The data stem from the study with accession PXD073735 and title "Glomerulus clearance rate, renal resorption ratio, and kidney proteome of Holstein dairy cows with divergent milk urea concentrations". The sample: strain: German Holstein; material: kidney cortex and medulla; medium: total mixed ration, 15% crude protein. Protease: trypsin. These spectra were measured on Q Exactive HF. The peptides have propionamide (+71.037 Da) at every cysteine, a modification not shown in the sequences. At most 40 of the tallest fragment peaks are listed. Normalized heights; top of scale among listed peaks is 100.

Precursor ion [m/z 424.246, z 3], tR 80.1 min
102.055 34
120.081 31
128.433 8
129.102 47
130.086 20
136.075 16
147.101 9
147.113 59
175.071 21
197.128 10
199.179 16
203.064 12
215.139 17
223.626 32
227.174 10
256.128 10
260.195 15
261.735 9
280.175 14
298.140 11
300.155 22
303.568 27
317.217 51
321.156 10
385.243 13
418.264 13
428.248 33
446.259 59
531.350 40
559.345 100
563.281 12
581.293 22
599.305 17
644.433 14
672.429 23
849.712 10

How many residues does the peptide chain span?
Peptide length = 12 residues.

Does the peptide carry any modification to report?
None.

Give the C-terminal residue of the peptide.
The residue is lysine (K).

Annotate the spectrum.
559.345	y5
446.259	y4
147.113	y1
317.217	y3
129.102	y1-H2O
102.055	imm E
428.248	y4-H2O
672.429	y6
300.155	internal LEG
581.293	b6-H2O
130.086	y1-NH3
215.139	internal TL
599.305	b6
199.179	internal IL-CO
260.195	y2
280.175	y5++
256.128	b3
227.174	internal IL
197.128	internal TL-H2O

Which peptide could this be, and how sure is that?
GPTLTEILEGLK
Certainty: 99%

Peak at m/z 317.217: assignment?
You are looking at y3 at m/z 317.217, which corresponds to the last 3 residues (GLK), charge 1+.

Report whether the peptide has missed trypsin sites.
It has none.

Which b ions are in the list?
b3 and b6.